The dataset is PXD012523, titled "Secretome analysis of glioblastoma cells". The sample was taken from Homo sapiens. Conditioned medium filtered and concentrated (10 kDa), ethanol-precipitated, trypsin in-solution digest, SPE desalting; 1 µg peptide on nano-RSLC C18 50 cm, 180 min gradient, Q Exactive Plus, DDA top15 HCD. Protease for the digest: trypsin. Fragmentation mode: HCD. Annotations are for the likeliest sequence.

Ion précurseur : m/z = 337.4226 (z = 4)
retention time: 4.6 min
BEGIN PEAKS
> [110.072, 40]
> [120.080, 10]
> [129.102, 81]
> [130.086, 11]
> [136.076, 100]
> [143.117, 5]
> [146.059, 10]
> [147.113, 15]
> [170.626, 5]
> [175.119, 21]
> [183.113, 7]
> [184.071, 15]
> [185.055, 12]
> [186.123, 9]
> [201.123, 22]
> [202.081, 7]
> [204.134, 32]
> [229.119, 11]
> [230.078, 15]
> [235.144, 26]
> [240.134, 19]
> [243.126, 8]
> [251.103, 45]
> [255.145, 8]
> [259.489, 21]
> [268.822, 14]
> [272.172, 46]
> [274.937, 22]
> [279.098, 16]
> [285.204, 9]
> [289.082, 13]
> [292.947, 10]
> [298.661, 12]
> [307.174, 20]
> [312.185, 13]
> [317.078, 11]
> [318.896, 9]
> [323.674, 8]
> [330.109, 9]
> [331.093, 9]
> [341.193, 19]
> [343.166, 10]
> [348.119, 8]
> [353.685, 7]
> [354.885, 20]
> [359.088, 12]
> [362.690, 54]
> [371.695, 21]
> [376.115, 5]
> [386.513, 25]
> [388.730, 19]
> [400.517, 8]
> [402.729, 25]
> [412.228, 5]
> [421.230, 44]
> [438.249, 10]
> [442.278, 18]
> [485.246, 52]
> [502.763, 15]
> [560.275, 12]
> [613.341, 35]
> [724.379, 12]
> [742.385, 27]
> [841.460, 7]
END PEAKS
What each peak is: 147.113 = y1 | 204.134 = y2 | 341.193 = y3 | 485.246 = y5 | 243.126 = y5^2 | 613.341 = y6 | 307.174 = y6^2 | 742.385 = y7 | 371.695 = y7^2 | 841.460 = y8 | 421.230 = y8^2 | 502.763 = y9^2 | 560.275 = y10^2 | 129.102 = y1-H2O | 130.086 = y1-NH3 | 186.123 = y2-H2O | 298.661 = y6-NH3^2 | 724.379 = y7-H2O | 362.690 = y7-H2O^2 | 412.228 = y8-H2O^2 | 201.123 = internal VE-CO | 202.081 = internal ND-CO | 229.119 = internal VE | 230.078 = internal ND | 251.103 = internal DY-CO | 279.098 = internal DY | 110.072 = H immonium | 136.076 = Y immonium
Likeliest peptide: INDYVEKGSHGK
Est. probability: 99%
Elemental formula: C58H91N17O20
Monoisotopic mass: 1345.6626 Da
Mass error: -1.0 ppm
Share of listed intensity explained: 60%
Bond coverage: 9 of 11
Organism: Bos taurus
Neutral mass: 1345.661 Da
Stretches of unproven order: I1-N2, G8-S9